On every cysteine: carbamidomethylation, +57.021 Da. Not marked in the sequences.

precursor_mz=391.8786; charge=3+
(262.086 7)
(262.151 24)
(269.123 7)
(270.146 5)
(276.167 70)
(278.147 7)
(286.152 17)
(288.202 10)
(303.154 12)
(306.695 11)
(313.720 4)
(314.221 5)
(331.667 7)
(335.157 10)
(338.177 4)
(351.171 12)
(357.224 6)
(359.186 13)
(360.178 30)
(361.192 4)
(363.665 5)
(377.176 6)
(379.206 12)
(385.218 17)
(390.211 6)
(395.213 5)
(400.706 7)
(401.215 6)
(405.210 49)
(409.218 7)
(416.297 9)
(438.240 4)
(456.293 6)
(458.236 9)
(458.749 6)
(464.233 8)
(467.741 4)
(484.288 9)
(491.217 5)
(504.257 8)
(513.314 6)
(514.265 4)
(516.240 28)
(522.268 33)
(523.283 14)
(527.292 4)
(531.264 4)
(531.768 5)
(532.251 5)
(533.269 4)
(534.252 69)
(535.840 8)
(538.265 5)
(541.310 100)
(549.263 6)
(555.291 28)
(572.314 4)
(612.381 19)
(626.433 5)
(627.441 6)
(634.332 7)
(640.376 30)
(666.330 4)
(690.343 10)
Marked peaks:
| m/z | ion |
|---|---|
| 405.210 | y3 +TER |
| 534.252 | y4 +E |
| 690.343 | y6 +GV |
| 395.213 | y7++ +V |
| 286.152 | b2 +ER |
| 385.218 | b3 +V |
| 484.288 | b4 +V |
| 541.310 | b5 +G |
| 640.376 | b6 +V |
| 516.240 | y4-H2O |
| 269.123 | b2-NH3 |
| 262.151 | b5-H2O++ |
| 357.224 | a3 |
| 456.293 | a4 |
| 513.314 | a5 |
| 612.381 | a6 |
Leading candidate: ERVVGVETER (98%)
Mods: none
Precursor error: -0.8 ppm
Explained intensity: 46%
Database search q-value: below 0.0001
Protein match: Inner membrane protein YqiK (MXAN_3571, Q1D6G2)
Taxon: Myxococcus xanthus
Residues whose order the peaks leave open: E1-R2, T8-R10

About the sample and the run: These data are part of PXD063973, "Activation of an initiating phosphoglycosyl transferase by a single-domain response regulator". Organism(s): Myxococcus xanthus DK 1622. Experimental condition: strain: DK1622 background; material: cells. The digestion used trypsin. The instrument in this experiment was Orbitrap Exploris 480; ions were fragmented by HCD.